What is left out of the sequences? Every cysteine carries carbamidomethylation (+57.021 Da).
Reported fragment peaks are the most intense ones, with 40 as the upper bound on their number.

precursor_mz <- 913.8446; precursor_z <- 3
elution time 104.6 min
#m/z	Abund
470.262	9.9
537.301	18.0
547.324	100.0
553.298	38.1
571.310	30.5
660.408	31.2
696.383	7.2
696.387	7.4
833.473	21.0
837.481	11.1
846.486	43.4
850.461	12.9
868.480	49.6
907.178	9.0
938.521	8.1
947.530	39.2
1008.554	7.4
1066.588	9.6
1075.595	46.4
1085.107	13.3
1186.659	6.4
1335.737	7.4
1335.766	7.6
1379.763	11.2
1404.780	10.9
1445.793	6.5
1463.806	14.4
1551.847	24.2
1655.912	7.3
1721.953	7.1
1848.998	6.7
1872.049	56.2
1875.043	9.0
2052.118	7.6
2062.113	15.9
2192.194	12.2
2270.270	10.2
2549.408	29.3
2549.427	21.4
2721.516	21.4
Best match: TAPVTTPSIPTPIQFLQTWLPGFVK
Certainty: 99%
Modifications: none
Elemental formula: C132H203N29O34
Theoretical neutral mass: 2738.5047 Da
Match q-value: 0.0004
Protein match: Capsid and scaffold protein (A0A6M4B771)
Position in protein: 68-92
Observed mass: 2738.512 Da
Ion assignments: 470.262 (b5), 537.301 (internal PTPIQ), 547.324 (y5), 553.298 (b6-H2O), 571.310 (b6), 660.408 (y6), 837.481 (y14^2+), 846.486 (y7), 850.461 (b9-H2O), 868.480 (b9), 947.530 (y8), 1066.588 (b11), 1075.595 (y9), 1085.107 (y19^2+), 1335.737 (y11), 1404.780 (b14), 1445.793 (y12-H2O), 1463.806 (y12), 1551.847 (b15), 1872.049 (y16), 2062.113 (b19-H2O), 2270.270 (y20), 2549.408 (y23-H2O)

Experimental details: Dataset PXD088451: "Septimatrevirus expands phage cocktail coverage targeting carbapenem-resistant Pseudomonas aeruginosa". Protease used: trypsin. The peptides were measured on timsTOF HT.